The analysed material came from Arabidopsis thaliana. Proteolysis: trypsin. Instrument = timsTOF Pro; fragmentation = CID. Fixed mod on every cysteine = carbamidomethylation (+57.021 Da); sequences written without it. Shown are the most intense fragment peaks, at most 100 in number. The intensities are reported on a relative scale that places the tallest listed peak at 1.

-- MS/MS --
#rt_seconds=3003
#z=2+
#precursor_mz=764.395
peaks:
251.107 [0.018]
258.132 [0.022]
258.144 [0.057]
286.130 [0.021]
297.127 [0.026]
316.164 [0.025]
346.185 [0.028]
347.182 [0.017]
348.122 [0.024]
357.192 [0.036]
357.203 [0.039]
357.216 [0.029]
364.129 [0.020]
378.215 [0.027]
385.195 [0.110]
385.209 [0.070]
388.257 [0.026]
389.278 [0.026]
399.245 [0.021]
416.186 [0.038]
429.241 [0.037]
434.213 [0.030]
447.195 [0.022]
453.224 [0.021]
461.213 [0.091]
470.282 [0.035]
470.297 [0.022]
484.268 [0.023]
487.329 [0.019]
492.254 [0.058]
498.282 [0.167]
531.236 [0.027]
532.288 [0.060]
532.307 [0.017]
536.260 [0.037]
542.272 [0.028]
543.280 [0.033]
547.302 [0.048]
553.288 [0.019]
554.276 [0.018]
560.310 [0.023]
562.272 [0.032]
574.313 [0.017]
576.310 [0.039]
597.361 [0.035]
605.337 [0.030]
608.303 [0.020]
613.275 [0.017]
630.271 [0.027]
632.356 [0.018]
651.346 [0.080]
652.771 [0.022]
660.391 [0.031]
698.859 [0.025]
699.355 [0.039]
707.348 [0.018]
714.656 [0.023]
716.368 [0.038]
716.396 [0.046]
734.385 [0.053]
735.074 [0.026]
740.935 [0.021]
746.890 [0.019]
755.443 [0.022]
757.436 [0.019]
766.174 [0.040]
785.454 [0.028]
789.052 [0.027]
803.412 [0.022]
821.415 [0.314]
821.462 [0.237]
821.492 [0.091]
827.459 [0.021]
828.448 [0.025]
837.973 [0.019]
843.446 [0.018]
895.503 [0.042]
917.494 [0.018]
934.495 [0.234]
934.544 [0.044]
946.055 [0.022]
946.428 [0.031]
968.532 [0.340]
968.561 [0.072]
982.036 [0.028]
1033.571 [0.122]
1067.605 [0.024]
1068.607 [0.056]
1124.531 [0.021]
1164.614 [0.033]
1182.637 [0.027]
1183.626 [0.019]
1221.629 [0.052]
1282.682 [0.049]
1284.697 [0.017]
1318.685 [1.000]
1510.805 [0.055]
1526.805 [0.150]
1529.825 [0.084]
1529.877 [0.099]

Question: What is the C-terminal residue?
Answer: Lysine [K].

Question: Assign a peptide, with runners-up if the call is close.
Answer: LMTDVFGNYVIQK
Estimated confidence: very high

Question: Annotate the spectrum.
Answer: y3 +IQK at 388.257, y4 +V at 487.329, y7 +GNY at 821.462, y8 +F at 968.532, y9 +V at 1067.605, y10 +D at 1182.637, b3 +LMT at 346.185, b4 +D at 461.213, b6 +VF at 707.348, y2-NH3 at 258.144, y4-NH3 at 470.297, y10-H2O at 1164.614, y12-H2O 2+ at 698.859, y12-NH3 2+ at 699.355, b5-H2O at 542.272

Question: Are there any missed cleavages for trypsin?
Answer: None.

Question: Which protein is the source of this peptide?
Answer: Pumilio homolog 1 (APUM1, Q9ZW07), residues 674 to 686; it is shared, with other genes numbering 24.

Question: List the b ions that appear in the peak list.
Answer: b3, b4 and b6.